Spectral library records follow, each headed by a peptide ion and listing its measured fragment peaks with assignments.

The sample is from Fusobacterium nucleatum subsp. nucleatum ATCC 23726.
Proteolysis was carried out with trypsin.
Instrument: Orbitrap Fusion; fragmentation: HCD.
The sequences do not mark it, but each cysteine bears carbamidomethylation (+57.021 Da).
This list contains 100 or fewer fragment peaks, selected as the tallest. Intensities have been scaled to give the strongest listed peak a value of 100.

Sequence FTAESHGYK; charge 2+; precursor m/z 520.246
101.071 3
102.055 3 E immonium
110.071 10 H immonium
120.081 100 F immonium
129.102 71 y(1)-H2O
130.086 14 y(1)-NH3
136.076 7 Y immonium
143.118 3
145.097 7 internal TA-CO
147.113 23 y(1)
149.169 3
149.175 3
159.092 3
173.092 6 internal TA
173.451 4
175.119 9
176.107 60
183.149 3
184.108 3
185.165 8
186.091 7
187.144 21
195.088 5 internal HG
197.104 3 internal SH-CO
203.118 3
213.160 4
215.139 2
221.129 46 a(2)
225.098 7 internal SH
228.171 3
229.130 3
231.113 20 b(2)-H2O
244.130 3
246.127 9
249.124 11 b(2)
258.145 3
260.197 7
274.122 4
282.120 4 internal SHG
292.166 3 a(3)
296.136 3
299.062 5
302.150 5 b(3)-H2O
310.177 15 y(2)
336.131 3
342.130 2
351.665 2 y(6)-H2O++
358.152 3 internal HGY
367.198 18 y(3)
381.226 2
385.136 10
396.188 6 y(7)++
397.184 7
407.168 3
409.220 6
411.163 4 internal ESHG
425.179 5 internal AESH
441.257 6
445.184 3 internal SHGY
446.712 5 y(8)++
449.204 3 b(4)
482.200 9
486.247 3 y(4)-H2O
492.258 5
494.309 2
498.231 3
502.245 4
504.257 14 y(4)
508.216 3
513.232 3
514.236 4
522.304 4
526.228 3
538.241 3
574.226 3
583.248 5
591.289 23 y(5)
601.784 2
617.270 6
645.264 12
663.276 3
694.305 10
695.308 13
702.322 5 y(6)-H2O
710.396 3
720.332 18 y(6)
730.421 2
746.312 4
755.349 3
765.350 2
773.359 4 y(7)-H2O
782.380 24
791.369 52 y(7)
812.429 4
822.401 2
823.403 5
829.491 8
874.407 3 y(8)-H2O
892.417 25 y(8)
902.403 3
Confidence in the match: very high

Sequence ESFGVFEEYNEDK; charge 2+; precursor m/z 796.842
136.076 41 Y immonium
147.113 20 y(1)
157.097 7 internal GV
158.093 6
171.077 13
173.449 10
175.119 19
181.061 9
187.144 7
189.087 16 a(2)
199.072 29 b(2)-H2O
200.140 7
201.124 9
205.097 21 internal FG
207.113 13 internal SF-CO
215.114 7
215.139 6
217.082 22 b(2)
223.108 11
228.135 8
229.119 8
232.141 6
235.108 18 internal SF
244.093 16 internal NE
244.130 6 y(2)-H2O
247.108 10
249.124 13 internal FE-CO
259.093 10 internal EE
262.140 31 y(2)
263.103 6
271.129 7
276.171 7
277.119 33 internal FE
278.115 10 internal YN
292.130 17 internal SFG
300.135 19
303.146 25
304.166 14 internal FGV
312.156 12
318.146 10
320.172 9
328.130 24
330.166 6
346.140 53 b(3)-H2O
358.141 6
359.121 9 internal NED
363.204 6
373.173 25 y(3)-H2O
374.135 6
375.167 6
389.147 8 internal EYN-H2O
391.184 13 y(3)
392.146 6
400.188 6
403.162 48 b(4)-H2O
406.162 28 internal FEE
407.159 12 internal EYN
421.173 11 b(4)
432.188 6
449.215 8
459.258 6
474.236 16
488.200 18 y(4)-NH3
492.247 8
502.230 7 b(5)-H2O
505.227 53 y(4)
522.184 8 internal YNED
532.763 9
536.201 6 internal EEYN
563.258 11
569.225 6 internal FEEY
586.368 15
651.265 6 y(5)-NH3
668.291 48 y(5)
699.453 13
731.349 6
779.323 11 y(6)-H2O
788.422 10
812.312 6
862.518 12
894.413 9
908.365 10 y(7)-H2O
926.376 40 y(7)
933.555 7
988.466 9
1022.540 7
1030.606 40
1056.423 8 y(8)-NH3
1073.443 100 y(8)
1101.548 7
1107.631 9
1135.558 16
1144.650 16
1172.512 10 y(9)
1220.644 13
1229.535 28 y(10)
1248.641 14
1273.692 20
1418.744 6
1436.755 7
Confidence in the match: very high

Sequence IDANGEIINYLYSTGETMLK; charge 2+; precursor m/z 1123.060
169.134 16
172.072 18
173.129 9
173.453 8
187.072 11
187.145 100
197.129 28
199.181 7
201.124 21 a(2)
215.140 86
229.119 22 b(2)
233.096 11
250.120 17
260.198 36 y(2)
271.141 29
278.115 16
284.162 8
288.120 8
290.115 9
296.198 13
300.157 15 b(3)
301.116 20
305.187 7
310.214 18
314.209 15
333.182 9
335.137 31
338.209 7
341.183 8
351.168 7
355.126 12
358.137 9
369.179 22
373.153 13
373.283 13
381.251 22
383.231 12
391.200 20
391.239 9 y(3)
397.173 9 b(4)-NH3
401.148 13
406.211 12
414.200 10 b(4)
418.174 8
434.206 15
440.253 15
444.226 8
460.315 64
467.264 8
468.248 34
470.154 18
472.222 14
487.180 15
492.288 18 y(4)
514.233 11
531.257 9
543.226 12
555.246 11
565.232 7
573.400 19
582.253 9 b(6)-H2O
583.240 20 b(6)-NH3
585.308 7
600.262 15 b(6)
603.318 13 y(5)-H2O
630.327 11
631.314 14
648.338 16
660.433 33
662.296 10
678.352 15 y(6)
690.295 12
708.307 11
777.328 9
779.398 15 y(7)
795.339 7
804.390 11
807.502 10
864.524 19
866.433 25 y(8)
921.545 40
1004.506 18
1029.496 20 y(9)
1030.500 21 y(9) isotope
1052.586 40
1117.589 14
1142.580 11 y(10)
1143.583 14 y(10) isotope
1167.613 37
1216.658 9
1280.698 18
1306.650 9
1367.730 29
1419.691 9 y(12)
1420.692 16
1468.778 30
1493.766 11
1533.776 12
1599.818 16
1707.900 8
Confidence in the match: very high

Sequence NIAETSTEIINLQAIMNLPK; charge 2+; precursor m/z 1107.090
159.092 10
169.097 23
171.113 16
173.129 12
173.450 36
175.119 19
183.113 18
183.149 11
185.129 15
186.088 12
187.072 14
187.144 26
197.129 11
199.108 10
200.140 100 a(2)
201.087 21
201.124 17
211.145 12
212.104 17
213.087 19
213.159 9
215.139 23
216.098 11
217.082 9
227.103 12
228.135 89 b(2)
229.119 15
231.098 10
235.108 9
240.135 10
242.151 19
243.135 13
244.093 20
244.166 60 y(2)
254.150 12
258.109 14
270.182 14
275.172 13
283.142 12
284.125 9 internal AET-H2O
286.140 11
297.157 10
298.140 12
299.172 45 b(3)
300.137 14
300.156 12
302.135 14 internal AET
311.136 11
318.130 10 internal ETS
318.182 11
319.140 10
329.147 15
341.219 13 internal IIN
356.194 9 internal NLQ
357.250 15 y(3)
359.175 12 internal IMN
371.193 9
383.158 10
410.206 12 b(4)-H2O
417.177 16
426.272 10 internal LQAI
427.232 20 internal NLQA
428.215 21 b(4)
446.262 32
471.294 17 y(4)
503.287 11
529.263 10 b(5)
530.306 12
540.315 17
602.335 38 y(5)
654.330 12
671.354 10
699.330 10 b(7)-H2O
715.418 18 y(6)
736.366 11
785.413 12
786.454 11 y(7)
828.377 11 b(8)-H2O
867.402 9
873.460 14
881.458 13
898.485 14
914.514 21 y(8)
1027.596 15 y(9)
1052.057 15
1053.059 42
1088.584 11
1115.525 13
1141.640 26 y(10)
1172.598 12
1249.671 12
1254.725 26 y(11)
1315.668 12
1320.696 13
1367.798 12 y(12)
1497.860 9
1530.797 10
1537.764 10
1597.900 10 y(14)
1651.870 10
Confidence in the match: high

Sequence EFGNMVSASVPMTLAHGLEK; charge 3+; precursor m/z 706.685
159.076 9
159.113 5
169.097 4
171.113 6
172.072 14
173.128 9
173.450 11
173.459 5
175.119 5
185.165 4
186.091 3
186.124 14
187.108 13
187.144 6
201.106 10
201.123 8
213.087 6
214.119 5
215.102 4
218.150 3
219.113 4
228.098 24 internal SAS-H2O
231.113 21
233.165 37
240.135 6
246.109 13 internal SAS
248.160 4
249.124 29 a(2)
258.145 5 y(2)-H2O
259.108 18 b(2)-H2O
261.160 27
277.119 6 b(2)
284.124 5
294.182 4
299.172 7
300.156 8 internal GLE
303.112 7 internal GNM
312.137 4 internal PMT-H2O
319.141 5 internal FGN
326.171 5
327.167 20
327.203 5
330.148 8 internal PMT
332.197 15
345.178 6 internal VSAS
349.209 10
385.151 20
402.178 13 internal GNMV
403.162 5
430.173 24 b(4)-H2O
431.157 8 b(4)-NH3
437.215 5 internal HGLE
440.194 6
443.233 4 internal PMTL
446.262 16 y(4)
448.277 6
468.188 8
504.228 4
514.270 5 internal PMTLA
539.790 5 y(10)-H2O++
548.796 23 y(10)++
561.214 23 b(5)-H2O
565.311 4 y(5)-H2O
577.321 6
579.223 4 b(5)
583.321 28 y(5)
615.260 6
619.321 4
623.336 4
624.337 4
651.329 11 internal PMTLAH
654.359 21 y(6)
708.356 13
722.385 7
723.400 4
767.442 11 y(7)
779.398 8
793.440 4
795.919 13
821.435 12
845.453 20
868.491 23 y(8)
880.446 13
901.996 29
932.483 3
950.478 11
956.521 6
968.491 5
999.530 14 y(9)
1009.489 11
1031.564 12
1078.572 10 y(10)-H2O
1080.529 12
1096.583 100 y(10)
1151.564 19
1185.572 4
1195.653 4 y(11)
1282.682 6 y(12)
1353.716 4 y(13)
1440.752 5 y(14)
Confidence in the match: very high